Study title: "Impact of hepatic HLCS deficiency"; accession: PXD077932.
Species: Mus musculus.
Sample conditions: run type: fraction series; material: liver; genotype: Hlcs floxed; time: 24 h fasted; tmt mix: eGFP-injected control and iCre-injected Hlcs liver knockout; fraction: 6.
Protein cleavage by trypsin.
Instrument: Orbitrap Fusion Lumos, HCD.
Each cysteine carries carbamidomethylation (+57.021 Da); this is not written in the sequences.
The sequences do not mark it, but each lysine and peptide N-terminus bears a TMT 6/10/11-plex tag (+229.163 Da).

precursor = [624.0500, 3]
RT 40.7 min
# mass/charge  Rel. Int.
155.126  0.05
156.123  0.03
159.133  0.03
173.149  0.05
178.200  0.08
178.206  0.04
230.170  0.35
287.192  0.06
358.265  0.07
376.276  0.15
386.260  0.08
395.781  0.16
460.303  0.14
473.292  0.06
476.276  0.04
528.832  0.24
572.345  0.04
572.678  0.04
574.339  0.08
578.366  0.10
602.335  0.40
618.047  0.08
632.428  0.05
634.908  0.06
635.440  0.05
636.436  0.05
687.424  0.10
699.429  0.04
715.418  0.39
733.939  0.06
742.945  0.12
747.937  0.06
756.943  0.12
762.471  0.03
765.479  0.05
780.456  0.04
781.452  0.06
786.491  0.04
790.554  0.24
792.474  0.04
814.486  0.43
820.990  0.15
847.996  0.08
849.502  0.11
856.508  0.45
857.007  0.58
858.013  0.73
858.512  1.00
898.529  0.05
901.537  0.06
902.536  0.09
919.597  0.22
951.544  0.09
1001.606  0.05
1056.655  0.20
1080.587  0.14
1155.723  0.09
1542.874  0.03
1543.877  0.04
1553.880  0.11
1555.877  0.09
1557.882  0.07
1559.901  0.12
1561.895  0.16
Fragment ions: y1 376.28, y3 790.55, y3++ 395.78, y4 919.60, y4++ 460.30, y5 1056.66, y5++ 528.83, y6 1155.72, y6++ 578.37, y7++ 634.91, y8++ 699.43, y9++ 742.95, y10++ 792.47, b1 287.19, b2 386.26, b3 473.29, b4 602.34, b5 715.42, b6 814.49, b7 951.54, b7++ 476.28, b8 1080.59, b10++ 747.94, y9-H2O++ 733.94, a2 358.27, a4 574.34, a5 687.42, a6 786.49, precursor-H2O+++ 618.05, tag ion 230.17
Candidates, best first:
1. GVSEIVHEGKK (99%)
Mods: only the fixed ones
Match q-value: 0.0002
Order not shown by the fragments: G9-K10